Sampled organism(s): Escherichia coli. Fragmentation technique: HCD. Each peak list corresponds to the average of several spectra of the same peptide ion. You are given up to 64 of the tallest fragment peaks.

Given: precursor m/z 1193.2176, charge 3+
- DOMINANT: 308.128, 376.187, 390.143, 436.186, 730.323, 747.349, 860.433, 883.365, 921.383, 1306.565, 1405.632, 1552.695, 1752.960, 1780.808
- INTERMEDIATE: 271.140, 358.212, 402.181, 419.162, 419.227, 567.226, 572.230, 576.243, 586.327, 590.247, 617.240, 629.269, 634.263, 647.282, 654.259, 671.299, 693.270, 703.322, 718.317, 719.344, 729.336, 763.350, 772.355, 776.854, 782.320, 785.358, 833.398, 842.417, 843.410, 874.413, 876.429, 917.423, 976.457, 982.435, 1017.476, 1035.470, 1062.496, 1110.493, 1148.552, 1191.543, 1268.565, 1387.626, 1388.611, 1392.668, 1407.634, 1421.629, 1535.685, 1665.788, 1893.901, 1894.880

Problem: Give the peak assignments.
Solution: internal QAA at 271.140; y3 at 308.128; internal PFL at 358.212; internal FID at 376.187; b4 at 390.143; internal MQAA at 402.181; y4-NH3 at 419.162; y4 at 436.186; y5 at 567.226; internal PFLLD at 586.327; b6-NH3 at 617.240; b6 at 634.263; y6 at 654.259; y7-CH4SO at 718.317; b7-H2O at 729.336; b7-NH3 at 730.323; b7 at 747.349; y7 at 782.320; b8-H2O at 842.417; b8-NH3 at 843.410; b8 at 860.433; y8 at 883.365; y9 at 982.435; y10-H2O at 1035.470; b10 at 1062.496; y11 at 1110.493; b11 at 1191.543; y13 at 1268.565; b12 at 1306.565; b13-H2O at 1387.626; b13-NH3 at 1388.611; b13 at 1405.632; b14-NH3 at 1535.685; b14 at 1552.695; b15 at 1665.788; b16 at 1780.808; b17 at 1893.901; b17 isotope at 1894.880

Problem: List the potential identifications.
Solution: SGMNPFLLDSEDVFIDLLTDSGTGAVTQSMQAAM[Oxidation]
Conf.: fairly high, 90%
Lower-ranked matches: SGMNPFLLDSEDVFIDLLTDSGTGAVTQSM[Oxidation]QAAM [very low, 5%]

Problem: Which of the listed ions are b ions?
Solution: b4, b6, b7, b8, b10, b11, b12, b13, b14, b15, b16 and b17.

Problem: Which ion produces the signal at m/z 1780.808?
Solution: It is b16 at m/z 1780.808: the first 16 residues (SGMNPFLLDSEDVFID), charge 1+.

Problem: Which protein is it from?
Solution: Tryptophanase (tnaA, P0A853), residues 34 to 67.

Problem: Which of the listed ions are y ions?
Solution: y3, y4, y5, y6, y7, y8, y9, y11 and y13.